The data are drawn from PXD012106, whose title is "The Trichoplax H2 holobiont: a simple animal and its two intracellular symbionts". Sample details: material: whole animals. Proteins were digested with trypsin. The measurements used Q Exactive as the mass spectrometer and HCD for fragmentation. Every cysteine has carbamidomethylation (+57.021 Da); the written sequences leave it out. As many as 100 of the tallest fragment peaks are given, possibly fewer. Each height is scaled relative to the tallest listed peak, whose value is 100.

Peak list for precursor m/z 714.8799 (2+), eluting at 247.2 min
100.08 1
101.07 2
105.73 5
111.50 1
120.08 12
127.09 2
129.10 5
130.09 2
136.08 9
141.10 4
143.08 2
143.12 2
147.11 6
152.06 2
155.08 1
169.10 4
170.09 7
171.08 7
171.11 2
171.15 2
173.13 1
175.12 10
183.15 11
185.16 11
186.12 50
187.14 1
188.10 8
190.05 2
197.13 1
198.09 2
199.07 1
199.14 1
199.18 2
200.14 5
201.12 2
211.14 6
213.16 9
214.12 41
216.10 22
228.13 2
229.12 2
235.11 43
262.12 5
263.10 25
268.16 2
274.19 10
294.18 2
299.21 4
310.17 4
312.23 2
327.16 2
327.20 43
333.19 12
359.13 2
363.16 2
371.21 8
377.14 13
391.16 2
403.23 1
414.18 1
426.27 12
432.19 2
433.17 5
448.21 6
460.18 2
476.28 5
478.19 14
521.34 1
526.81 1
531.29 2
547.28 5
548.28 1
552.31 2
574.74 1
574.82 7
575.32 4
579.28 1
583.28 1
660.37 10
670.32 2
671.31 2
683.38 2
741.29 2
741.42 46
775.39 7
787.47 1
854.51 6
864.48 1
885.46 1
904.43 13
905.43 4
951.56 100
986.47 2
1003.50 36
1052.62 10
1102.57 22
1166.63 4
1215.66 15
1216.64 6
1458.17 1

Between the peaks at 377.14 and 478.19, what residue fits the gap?
A residue mass of 101.05, that of threonine (T), matches the observed gap of 101.05.

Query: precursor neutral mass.
1427.745 Da, i.e. (m/z − 1.00728) × 2.

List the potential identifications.
DFNTPLPIQEVR
Confidence: confident, 99%

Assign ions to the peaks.
Q immonium = 101.07, F immonium = 120.08, y1+ = 175.12, a2+ = 235.11, b2+ = 263.10, y2+ = 274.19, b3-H2O+ = 359.13, internal FNT = 363.16, y6++ = 371.21, b3+ = 377.14, y3+ = 403.23, b4-H2O+ = 460.18, y8++ = 476.28, b4+ = 478.19, y9++ = 526.81, y4+ = 531.29, y10-H2O++ = 574.82, y10-NH3++ = 575.32, b6-H2O+ = 670.32, y6+ = 741.42, y7+ = 854.51, y8+ = 951.56

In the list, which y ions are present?
y1, y2, y3, y4, y6, y7, y8 and y9.

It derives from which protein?
Fatty acid synthase (TRIADDRAFT_31339, B3S912, Trichoplax adhaerens), residues 2198 to 2209.

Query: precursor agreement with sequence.
Error in ppm: +3.1 (calculated m/z 714.8777).

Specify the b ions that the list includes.
b2, b3 and b4.